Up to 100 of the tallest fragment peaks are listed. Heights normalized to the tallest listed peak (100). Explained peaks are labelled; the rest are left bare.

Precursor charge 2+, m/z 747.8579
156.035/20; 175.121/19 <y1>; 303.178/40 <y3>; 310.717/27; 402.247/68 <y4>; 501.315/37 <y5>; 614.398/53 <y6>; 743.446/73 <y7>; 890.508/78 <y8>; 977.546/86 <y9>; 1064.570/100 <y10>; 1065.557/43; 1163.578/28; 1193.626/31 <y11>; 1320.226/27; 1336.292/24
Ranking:
1. EGDESSFELVVAGR: 99%
Mods: none; Molecular formula: C63H99N17O25; Calculated monoisotopic mass: 1493.6998 Da; Error: +1.0 ppm; Bonds covered: 10 of 13; Protein match: Polyribonucleotide nucleotidyltransferase (pnp, A0A0D8FYI0); Neutral mass: 1493.701 Da; Specificity: one end was not made by the enzyme

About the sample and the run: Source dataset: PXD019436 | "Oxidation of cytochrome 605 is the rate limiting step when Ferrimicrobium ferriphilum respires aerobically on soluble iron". Species of origin: Ferrimicrobium acidiphilum DSM 19497. Sample details: strain: DSM 19497; material: cells. The digestion used trypsin. Fragment spectra were generated by HCD and measured on Orbitrap Fusion.